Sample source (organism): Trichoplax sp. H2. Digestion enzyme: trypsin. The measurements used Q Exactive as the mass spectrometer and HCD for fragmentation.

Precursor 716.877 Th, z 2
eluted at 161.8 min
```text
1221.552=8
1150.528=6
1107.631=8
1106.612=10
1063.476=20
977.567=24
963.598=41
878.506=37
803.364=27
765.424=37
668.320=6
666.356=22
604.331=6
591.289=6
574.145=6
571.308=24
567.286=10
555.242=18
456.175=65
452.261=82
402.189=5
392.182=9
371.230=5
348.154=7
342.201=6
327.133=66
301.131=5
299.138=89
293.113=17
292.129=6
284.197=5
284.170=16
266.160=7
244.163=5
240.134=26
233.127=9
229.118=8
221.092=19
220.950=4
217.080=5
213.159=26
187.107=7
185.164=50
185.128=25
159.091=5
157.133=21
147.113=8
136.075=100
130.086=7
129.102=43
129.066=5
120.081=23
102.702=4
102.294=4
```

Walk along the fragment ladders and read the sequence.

Precursor neutral mass is 1431.739 Da (m/z 716.877, charge state 2+).

Series: y; read from: C-terminus; start: water plus a proton (19.018):
y1 147.113: +128.095 = K
y2 284.170: +137.057 = H
y4 452.261: +168.091 = possibly A + P (order not shown)
y5 567.286: +115.025 = D
y6 666.356: +99.070 = V
y7 765.424: +99.068 = V
y8 878.506: +113.082 = L/I
y9 977.567: +99.061 = V
y10 1106.612: +129.045 = E
MH+ minus the last y ion: 326.13 = maybe Y + Y

From the N-terminus, the b series, with one proton (1.007) as its origin:
b2 327.133: +326.126 = maybe Y + Y
b3 456.175: +129.042 = E
b4 555.242: +99.067 = V
b5 668.320: +113.078 = L/I

These steps get as far as {326.126}EVLVVD{168.091}HK, leaving the gaps open. Mass does not tell L from I, so L stands for either.

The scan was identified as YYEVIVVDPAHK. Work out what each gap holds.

Gap 326.126 -> YY (326.127)
Gap 168.091 -> PA (168.090)
The peptide's calculated mass is 1431.740 Da.

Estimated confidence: 99%
Interpreted peaks: 129.102 -> y1-H2O, 130.086 -> y1-NH3, 136.075 -> imm Y, 147.113 -> y1, 185.164 -> int VI-CO, 213.159 -> int VI, 229.118 -> int EV, 266.160 -> y2-H2O, 284.170 -> y2, 293.113 -> int YE, 299.138 -> a2, 327.133 -> b2, 342.201 -> int EVI, 392.182 -> int YEV, 452.261 -> y4, 456.175 -> b3, 555.242 -> b4, 567.286 -> y5, 666.356 -> y6, 668.320 -> b5, 765.424 -> y7, 878.506 -> y8, 977.567 -> y9, 1106.612 -> y10